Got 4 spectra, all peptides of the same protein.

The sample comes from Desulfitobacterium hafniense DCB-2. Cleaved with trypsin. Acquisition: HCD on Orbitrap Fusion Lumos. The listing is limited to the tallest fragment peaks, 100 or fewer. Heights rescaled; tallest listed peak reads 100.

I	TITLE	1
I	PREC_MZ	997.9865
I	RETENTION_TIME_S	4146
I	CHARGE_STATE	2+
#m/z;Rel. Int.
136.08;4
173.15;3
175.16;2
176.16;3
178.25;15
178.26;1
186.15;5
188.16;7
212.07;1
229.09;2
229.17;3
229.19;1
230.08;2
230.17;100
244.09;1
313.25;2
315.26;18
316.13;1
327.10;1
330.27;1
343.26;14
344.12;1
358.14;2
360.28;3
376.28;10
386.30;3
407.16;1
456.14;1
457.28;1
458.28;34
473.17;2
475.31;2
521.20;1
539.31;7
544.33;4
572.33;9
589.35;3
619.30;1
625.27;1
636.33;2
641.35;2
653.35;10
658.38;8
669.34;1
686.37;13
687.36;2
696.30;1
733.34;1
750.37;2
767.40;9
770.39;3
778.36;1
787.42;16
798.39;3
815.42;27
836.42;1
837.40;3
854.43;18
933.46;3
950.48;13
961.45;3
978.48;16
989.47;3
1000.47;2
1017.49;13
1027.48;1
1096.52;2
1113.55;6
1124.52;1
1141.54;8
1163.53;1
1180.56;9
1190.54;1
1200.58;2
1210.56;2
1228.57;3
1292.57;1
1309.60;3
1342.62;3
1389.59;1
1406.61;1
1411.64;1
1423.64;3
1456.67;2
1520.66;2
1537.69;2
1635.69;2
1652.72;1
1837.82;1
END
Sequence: [TMT6plex]-IDNNEYYSNNM[Dioxidation]K[TMT6plex]
Posterior probability: 90%
Fragment annotation:
mz,ion
376.28,y1+
539.31,y2+
653.35,y3+
767.40,y4+
854.43,y5+
1017.49,y6+
1180.56,y7+
1309.60,y8+
1423.64,y9+
1537.69,y10+
1652.72,y11+
343.26,b1+
458.28,b2+
572.33,b3+
686.37,b4+
815.42,b5+
978.48,b6+
1141.54,b7+
1228.57,b8+
1342.62,b9+
1456.67,b10+
636.33,y3-NH3+
750.37,y4-NH3+
836.42,y5-H2O+
837.40,y5-NH3+
1000.47,y6-NH3+
1163.53,y7-NH3+
1292.57,y8-NH3+
1406.61,y9-NH3+
1520.66,y10-NH3+
1635.69,y11-NH3+
669.34,b4-NH3+
798.39,b5-NH3+
961.45,b6-NH3+
1124.52,b7-NH3+
1210.56,b8-H2O+
315.26,a1+
544.33,a3+
658.38,a4+
787.42,a5+
950.48,a6+
1113.55,a7+
1200.58,a8+
989.47,precursor-NH3++
229.09,NN internal
230.08,DN internal
244.09,NE internal
316.13,SNN internal
344.12,DNN internal
358.14,NNE internal
407.16,NEY internal
473.17,DNNE internal
521.20,NNEY internal
136.08,Y immonium
230.17,cleaved tag

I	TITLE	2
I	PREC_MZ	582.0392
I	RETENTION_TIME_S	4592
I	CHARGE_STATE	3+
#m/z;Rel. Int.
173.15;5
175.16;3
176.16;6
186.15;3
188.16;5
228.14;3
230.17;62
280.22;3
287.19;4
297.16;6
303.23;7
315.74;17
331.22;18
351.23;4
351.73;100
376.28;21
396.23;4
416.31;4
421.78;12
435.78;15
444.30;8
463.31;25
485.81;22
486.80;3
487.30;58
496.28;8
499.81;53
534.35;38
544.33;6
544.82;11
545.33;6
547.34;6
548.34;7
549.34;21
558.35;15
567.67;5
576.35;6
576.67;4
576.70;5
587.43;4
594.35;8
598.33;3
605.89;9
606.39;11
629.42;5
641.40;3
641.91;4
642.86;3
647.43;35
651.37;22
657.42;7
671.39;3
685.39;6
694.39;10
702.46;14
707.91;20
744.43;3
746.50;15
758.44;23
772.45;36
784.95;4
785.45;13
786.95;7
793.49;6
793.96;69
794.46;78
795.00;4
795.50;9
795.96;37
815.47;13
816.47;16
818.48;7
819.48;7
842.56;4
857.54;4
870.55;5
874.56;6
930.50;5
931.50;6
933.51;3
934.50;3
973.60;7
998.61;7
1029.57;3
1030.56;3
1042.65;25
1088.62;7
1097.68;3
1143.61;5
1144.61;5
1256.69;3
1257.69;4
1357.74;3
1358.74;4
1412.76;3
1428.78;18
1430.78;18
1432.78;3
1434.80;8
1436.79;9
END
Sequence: [TMT6plex]-K[TMT6plex]DPAQVLASK[TMT6plex]
Posterior probability: 99%
Fragment annotation:
mz,ion
376.28,y1+
463.31,y2+
534.35,y3+
647.43,y4+
746.50,y5+
874.56,y6+
1042.65,y8+
587.43,b1+
702.46,b2+
351.73,b2++
870.55,b4+
435.78,b4++
998.61,b5+
499.81,b5++
1097.68,b6+
549.34,b6++
605.89,b7++
641.40,b8++
629.42,y4-H2O+
857.54,y6-NH3+
842.56,a4+
297.16,PAQ internal
396.23,PAQV internal
230.17,cleaved tag
606.39,b7++ M+1
641.91,b8++ M+1

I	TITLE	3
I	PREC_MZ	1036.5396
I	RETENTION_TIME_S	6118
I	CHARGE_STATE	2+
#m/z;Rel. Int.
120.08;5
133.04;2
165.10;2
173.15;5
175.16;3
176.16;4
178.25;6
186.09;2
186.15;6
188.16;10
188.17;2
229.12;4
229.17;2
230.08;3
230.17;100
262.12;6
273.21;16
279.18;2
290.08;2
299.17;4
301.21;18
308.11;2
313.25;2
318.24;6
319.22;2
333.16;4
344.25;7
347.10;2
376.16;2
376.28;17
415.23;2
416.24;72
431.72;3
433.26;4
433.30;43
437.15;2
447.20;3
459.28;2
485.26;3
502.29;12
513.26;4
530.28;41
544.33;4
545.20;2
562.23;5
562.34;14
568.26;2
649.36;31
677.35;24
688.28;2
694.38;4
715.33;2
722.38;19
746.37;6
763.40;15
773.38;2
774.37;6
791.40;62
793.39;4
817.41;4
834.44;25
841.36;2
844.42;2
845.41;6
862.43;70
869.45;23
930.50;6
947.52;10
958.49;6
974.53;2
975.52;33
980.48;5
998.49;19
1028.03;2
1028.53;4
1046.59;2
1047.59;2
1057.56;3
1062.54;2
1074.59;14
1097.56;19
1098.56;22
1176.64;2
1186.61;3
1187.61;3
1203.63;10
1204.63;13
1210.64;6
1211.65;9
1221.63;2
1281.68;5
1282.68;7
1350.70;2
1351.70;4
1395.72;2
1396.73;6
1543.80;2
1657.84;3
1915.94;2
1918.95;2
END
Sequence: [TMT6plex]-ADNFNAIVEFC[Carbamidomethyl]EGK[TMT6plex]
Posterior probability: 99%
Fragment annotation:
mz,ion
376.28,y1+
433.30,y2+
562.34,y3+
722.38,y4+
869.45,y5+
998.49,y6+
1097.56,y7+
1210.64,y8+
1281.68,y9+
1395.72,y10+
301.21,b1+
416.24,b2+
530.28,b3+
677.35,b4+
791.40,b5+
862.43,b6+
975.52,b7+
1074.59,b8+
1203.63,b9+
1350.70,b10+
544.33,y3-H2O+
980.48,y6-H2O+
513.26,b3-NH3+
773.38,b5-H2O+
774.37,b5-NH3+
844.42,b6-H2O+
845.41,b6-NH3+
958.49,b7-NH3+
1057.56,b8-NH3+
1186.61,b9-NH3+
273.21,a1+
502.29,a3+
649.36,a4+
763.40,a5+
834.44,a6+
947.52,a7+
1046.59,a8+
1028.03,precursor-NH3++
186.09,NA internal
229.12,VE internal
230.08,DN internal
262.12,NF internal
290.08,C[Carbamidomethyl]E internal
299.17,NAI internal
308.11,FC[Carbamidomethyl] internal
333.16,FNA internal
347.10,C[Carbamidomethyl]EG internal
376.16,NFN internal
437.15,EFC[Carbamidomethyl] internal
447.20,NFNA internal
120.08,F immonium
133.04,C(cam) immonium
230.17,cleaved tag
1047.59,a8+ M+1
1098.56,y7+ M+1
1187.61,b9-NH3+ M+1
1204.63,b9+ M+1
1211.65,y8+ M+1
1282.68,y9+ M+1

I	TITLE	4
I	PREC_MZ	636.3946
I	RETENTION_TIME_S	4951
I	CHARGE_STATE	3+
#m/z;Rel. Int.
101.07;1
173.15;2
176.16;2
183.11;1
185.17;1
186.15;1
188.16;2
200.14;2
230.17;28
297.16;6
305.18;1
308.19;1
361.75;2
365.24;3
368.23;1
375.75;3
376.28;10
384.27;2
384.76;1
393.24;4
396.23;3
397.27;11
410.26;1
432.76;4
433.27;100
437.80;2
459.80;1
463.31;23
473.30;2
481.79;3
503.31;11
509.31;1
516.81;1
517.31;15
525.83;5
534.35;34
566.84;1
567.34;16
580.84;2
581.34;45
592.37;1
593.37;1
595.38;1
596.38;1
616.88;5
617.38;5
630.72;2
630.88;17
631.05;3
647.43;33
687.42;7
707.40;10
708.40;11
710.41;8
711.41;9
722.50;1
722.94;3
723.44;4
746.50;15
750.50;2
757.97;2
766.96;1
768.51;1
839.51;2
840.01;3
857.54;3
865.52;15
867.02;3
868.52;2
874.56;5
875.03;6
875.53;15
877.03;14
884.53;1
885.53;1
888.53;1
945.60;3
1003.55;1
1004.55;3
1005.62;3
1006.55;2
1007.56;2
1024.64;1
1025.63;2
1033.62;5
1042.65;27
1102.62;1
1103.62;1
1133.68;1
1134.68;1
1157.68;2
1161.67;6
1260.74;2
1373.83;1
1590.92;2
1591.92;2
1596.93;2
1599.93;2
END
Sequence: [TMT6plex]-YK[TMT6plex]DPAQVLASK[TMT6plex]
Posterior probability: 99%
Fragment annotation:
mz,ion
376.28,y1+
463.31,y2+
534.35,y3+
647.43,y4+
746.50,y5+
874.56,y6+
945.60,y7+
1042.65,y8+
1157.68,y9+
757.97,y10++
393.24,b1+
750.50,b2+
375.75,b2++
865.52,b3+
433.27,b3++
481.79,b4++
1033.62,b5+
517.31,b5++
1161.67,b6+
581.34,b6++
1260.74,b7+
630.88,b7++
1373.83,b8+
687.42,b8++
722.94,b9++
857.54,y6-NH3+
1024.64,y8-H2O+
1025.63,y8-NH3+
365.24,a1+
722.50,a2+
1005.62,a5+
1133.68,a6+
630.72,precursor-NH3+++
297.16,PAQ internal
396.23,PAQV internal
473.30,K[TMT6plex]D internal
509.31,PAQVL internal
101.07,Q immonium
230.17,cleaved tag
631.05,precursor-NH3+++ M+1
723.44,b9++ M+1
1134.68,a6+ M+1

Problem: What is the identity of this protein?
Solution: Uncharacterized protein (Dhaf_3720, B8FRH6).

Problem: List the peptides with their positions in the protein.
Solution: YKDPAQVLASK (93-103), KDPAQVLASK (94-103), IDNNEYYSNNMK (104-115), ADNFNAIVEFCEGK (125-138).

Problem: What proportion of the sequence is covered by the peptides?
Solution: 20% of the protein: 37 of 183 residues.